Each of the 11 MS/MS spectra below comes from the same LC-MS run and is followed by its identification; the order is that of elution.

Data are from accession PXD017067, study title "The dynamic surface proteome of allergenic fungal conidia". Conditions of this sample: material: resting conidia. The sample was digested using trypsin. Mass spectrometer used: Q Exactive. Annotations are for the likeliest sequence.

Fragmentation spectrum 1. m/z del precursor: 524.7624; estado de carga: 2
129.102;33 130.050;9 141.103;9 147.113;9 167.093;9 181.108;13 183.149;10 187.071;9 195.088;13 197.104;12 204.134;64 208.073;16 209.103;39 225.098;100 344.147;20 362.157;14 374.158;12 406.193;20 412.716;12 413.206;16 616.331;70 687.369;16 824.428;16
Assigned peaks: 147.113 is y(1) +K; 204.134 is y(2) +G; 406.193 is y(4) +SD; 616.331 is y(6) +PL; 687.369 is y(7) +A; 824.428 is y(8) +H; 412.716 is y(8)++; 225.098 is b(2) +SH; 362.157 is b(3) +H; 129.102 is y(1)-H2O; 344.147 is b(3)-H2O; 197.104 is a(2); 181.108 is internal HA-CO; 209.103 is internal HA; 413.206 is internal PLSD
Shortlist:
  SHHAPLSDGK, 0.99
Backbone bonds with an ion: 6 of 9; From protein: Ribonuclease mitogillin (mitF, P67875); Protein positions: 60-69; Observed mass: 1047.510 Da; Stretches of unproven order: S1-H2, P5-L6, S7-D8

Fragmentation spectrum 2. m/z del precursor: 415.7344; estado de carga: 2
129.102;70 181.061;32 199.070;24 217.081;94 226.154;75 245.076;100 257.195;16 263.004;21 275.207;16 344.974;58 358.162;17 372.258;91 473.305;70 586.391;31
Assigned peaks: 275.207 is y(2) +KK; 372.258 is y(3) +P; 473.305 is y(4) +T; 586.391 is y(5) +L; 245.076 is b(2) +DE; 358.162 is b(3) +L; 129.102 is y(1)-H2O; 257.195 is y(2)-H2O; 217.081 is a(2); 226.154 is internal PK
Shortlist:
  DELTPKK, 0.98
Backbone bonds with an ion: 4 of 6; From protein: Alkaline protease 2 (alp2, P87184); Protein positions: 407-413; Observed mass: 829.454 Da; Stretches of unproven order: D1-E2

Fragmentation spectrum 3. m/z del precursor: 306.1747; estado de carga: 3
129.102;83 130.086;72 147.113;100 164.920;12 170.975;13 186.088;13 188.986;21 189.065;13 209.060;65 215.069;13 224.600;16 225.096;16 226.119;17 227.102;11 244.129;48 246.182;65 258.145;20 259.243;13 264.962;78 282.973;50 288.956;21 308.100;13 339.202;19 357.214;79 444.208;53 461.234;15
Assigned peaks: 147.113 is y(1) +K; 461.234 is y(4) +NAE; 244.129 is b(2) +KD; 357.214 is b(3) +I; 129.102 is y(1)-H2O; 130.086 is y(1)-NH3; 258.145 is y(2)-H2O; 444.208 is y(4)-NH3; 226.119 is b(2)-H2O; 227.102 is b(2)-NH3; 339.202 is b(3)-H2O; 186.088 is internal NA
Shortlist:
  KDIVNAEK, 0.99
Backbone bonds with an ion: 4 of 7; From protein: chitinase (AFUA_3G07160, A4D9F7); Protein positions: 391-398; Observed mass: 915.502 Da; Stretches of unproven order: K1-D2, N5-E7

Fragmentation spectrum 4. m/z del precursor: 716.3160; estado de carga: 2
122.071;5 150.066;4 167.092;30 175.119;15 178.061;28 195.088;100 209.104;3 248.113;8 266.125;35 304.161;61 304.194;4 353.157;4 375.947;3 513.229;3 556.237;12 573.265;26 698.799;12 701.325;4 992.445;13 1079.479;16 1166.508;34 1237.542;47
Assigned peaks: 175.119 is y(1) +R; 304.161 is y(2) +E; 573.265 is y(5) +PGD; 701.325 is y(6) +Q; 992.445 is y(9) +GSF; 1079.479 is y(10) +S; 1166.508 is y(11) +S; 1237.542 is y(12) +A; 195.088 is b(2) +GH; 266.125 is b(3) +A; 353.157 is b(4) +S; 556.237 is y(5)-NH3; 248.113 is b(3)-H2O; 167.092 is a(2); 209.104 is internal HA
Shortlist:
  GHASSGSFQPGDER, 0.99
Backbone bonds with an ion: 8 of 13; From protein: Conidiation-specific protein (Con-10), putative (AFUA_6G03210, Q4WD20); Protein positions: 50-63; Observed mass: 1430.617 Da; Stretches of unproven order: G1-H2, G6-F8, P10-D12

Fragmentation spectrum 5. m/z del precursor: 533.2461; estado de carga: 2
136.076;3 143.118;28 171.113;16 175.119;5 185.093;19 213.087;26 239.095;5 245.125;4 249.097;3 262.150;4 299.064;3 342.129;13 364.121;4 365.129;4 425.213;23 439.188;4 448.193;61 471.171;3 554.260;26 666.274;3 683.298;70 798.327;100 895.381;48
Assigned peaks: 175.119 is y(1) +R; 262.150 is y(2) +S; 425.213 is y(3) +Y; 554.260 is y(4) +E; 683.298 is y(5) +E; 798.327 is y(6) +D; 895.381 is y(7) +P; 448.193 is y(7)++; 171.113 is b(2) +VA; 245.125 is y(2)-NH3; 666.274 is y(5)-NH3; 439.188 is y(7)-H2O++; 143.118 is a(2); 185.093 is internal PD-CO; 213.087 is internal PD; 342.129 is internal PDE; 471.171 is internal PDEE; 136.076 is immonium Y
Shortlist:
  VAPDEEYSR, 0.99
Backbone bonds with an ion: 7 of 8; From protein: Glycosyl hydrolase, putative (AFUA_2G00680, Q4WIT8); Protein positions: 317-325; Observed mass: 1064.478 Da; Stretches of unproven order: V1-A2

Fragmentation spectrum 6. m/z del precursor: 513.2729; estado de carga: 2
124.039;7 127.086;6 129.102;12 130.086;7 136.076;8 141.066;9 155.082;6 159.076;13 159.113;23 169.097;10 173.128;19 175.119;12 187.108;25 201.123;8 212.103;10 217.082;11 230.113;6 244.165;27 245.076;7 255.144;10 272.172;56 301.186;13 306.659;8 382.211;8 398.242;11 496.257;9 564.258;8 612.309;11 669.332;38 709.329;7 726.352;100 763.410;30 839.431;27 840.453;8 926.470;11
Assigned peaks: 175.119 is y(1) +R; 272.172 is y(2) +P; 612.309 is y(5) +PNE; 306.659 is y(5)++; 669.332 is y(6) +G; 726.352 is y(7) +G; 839.431 is y(8) +L; 926.470 is y(9) +S; 187.108 is b(2) +VS; 255.144 is y(2)-NH3; 709.329 is y(7)-NH3; 169.097 is b(2)-H2O; 159.113 is a(2); 127.086 is internal GP-CO; 155.082 is internal GP; 173.128 is internal SL-CO; 201.123 is internal SL; 212.103 is internal PN
Shortlist:
  VSLGGPNEPR, 0.99
Backbone bonds with an ion: 7 of 9; From protein: Probable beta-glucosidase A (bglA, Q4WJJ3); Protein positions: 798-807; Observed mass: 1024.531 Da; Stretches of unproven order: P6-E8

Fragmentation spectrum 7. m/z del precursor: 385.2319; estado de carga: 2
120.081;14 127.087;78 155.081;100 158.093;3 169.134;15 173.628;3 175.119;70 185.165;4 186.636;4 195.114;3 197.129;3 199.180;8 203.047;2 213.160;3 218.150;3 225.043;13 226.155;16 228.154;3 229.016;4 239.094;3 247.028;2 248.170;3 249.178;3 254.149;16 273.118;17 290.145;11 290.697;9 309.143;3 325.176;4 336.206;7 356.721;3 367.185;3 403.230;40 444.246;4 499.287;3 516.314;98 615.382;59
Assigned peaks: 175.119 is y(1) +R; 290.145 is y(2) +D; 403.230 is y(3) +I; 516.314 is y(4) +L; 615.382 is y(5) +V; 356.721 is y(6)++ +P; 155.081 is b(2) +GP; 254.149 is b(3) +V; 158.093 is y(1)-NH3; 273.118 is y(2)-NH3; 499.287 is y(4)-NH3; 127.087 is a(2); 226.155 is a(3); 169.134 is internal PV-CO; 185.165 is internal VL-CO; 197.129 is internal PV; 213.160 is internal VL
Shortlist:
  GPVLIDR, 0.99
Backbone bonds with an ion: 6 of 6; From protein: Probable beta-glucosidase A (bglA, Q4WJJ3); Protein positions: 563-569; Observed mass: 768.449 Da; Stretches of unproven order: none

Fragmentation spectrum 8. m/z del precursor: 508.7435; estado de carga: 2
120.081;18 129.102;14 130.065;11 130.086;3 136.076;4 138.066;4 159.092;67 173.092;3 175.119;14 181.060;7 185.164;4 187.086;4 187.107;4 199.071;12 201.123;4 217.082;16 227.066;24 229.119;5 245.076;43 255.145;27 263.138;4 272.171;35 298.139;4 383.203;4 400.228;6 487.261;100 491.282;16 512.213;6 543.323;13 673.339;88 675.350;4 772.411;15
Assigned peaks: 175.119 is y(1) +R; 272.171 is y(2) +P; 400.228 is y(3) +Q; 487.261 is y(4) +S; 673.339 is y(5) +W; 772.411 is y(6) +V; 245.076 is b(2) +ED; 255.145 is y(2)-NH3; 383.203 is y(3)-NH3; 227.066 is b(2)-H2O; 512.213 is b(4)-H2O; 217.082 is a(2); 159.092 is immonium W
Shortlist:
  EDVWSQPR, 0.99
Backbone bonds with an ion: 6 of 7; From protein: Catalase B (catB, Q92405); Protein positions: 476-483; Observed mass: 1015.472 Da; Stretches of unproven order: E1-D2

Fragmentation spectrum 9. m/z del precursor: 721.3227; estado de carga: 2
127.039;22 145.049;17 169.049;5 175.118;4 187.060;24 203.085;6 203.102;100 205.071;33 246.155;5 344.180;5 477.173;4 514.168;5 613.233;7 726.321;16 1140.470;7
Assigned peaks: 203.102 is y(2) +PS; 514.168 is b(4); 613.233 is b(5) +V; 726.321 is b(6) +I; 1140.470 is b(11)
Shortlist:
  NM(+15.99)HDVIGNDGAVPS, 0.90
Backbone bonds with an ion: 5 of 13; From protein: Thioredoxin reductase, putative (AFUA_5G03540, Q4WEM5); Protein positions: 67-80; Observed mass: 1440.631 Da; Stretches of unproven order: N1-D4, G7-A11, P13-S14

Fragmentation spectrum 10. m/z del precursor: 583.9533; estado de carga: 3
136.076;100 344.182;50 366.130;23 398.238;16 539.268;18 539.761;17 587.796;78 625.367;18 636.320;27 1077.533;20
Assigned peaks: 1077.533 is y(9); 539.268 is y(9)++; 587.796 is y(10)++ +P; 636.320 is y(11)++ +P; 366.130 is b(3) +SDY; 136.076 is immonium Y
Shortlist:
  SDYIPPPYKNEEAAR, 0.90
Backbone bonds with an ion: 4 of 14; From protein: quinol--cytochrome-c reductase (AFUA_1G02070, Q4WKL3); Protein positions: 162-176; Observed mass: 1748.838 Da; Stretches of unproven order: S1-Y3, P7-R15

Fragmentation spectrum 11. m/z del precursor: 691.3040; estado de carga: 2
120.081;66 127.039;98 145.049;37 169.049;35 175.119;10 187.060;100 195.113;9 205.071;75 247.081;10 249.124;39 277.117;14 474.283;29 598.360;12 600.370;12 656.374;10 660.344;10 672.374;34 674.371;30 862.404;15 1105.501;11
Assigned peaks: 175.119 is y(1) +R; 474.283 is y(3) +WL; 660.344 is y(5) +AD; 862.404 is y(7) +SD; 1105.501 is y(9) +DQ; 277.117 is b(2) +FE; 249.124 is a(2); 120.081 is immonium F
Shortlist:
  FEDQSDADWLR, 0.99
Backbone bonds with an ion: 5 of 10; From protein: adenosine deaminase (AFUA_3G15090, Q4WZ26); Protein positions: 529-539; Observed mass: 1380.593 Da; Stretches of unproven order: F1-E2, D3-Q4, S5-D6, A7-D8, W9-L10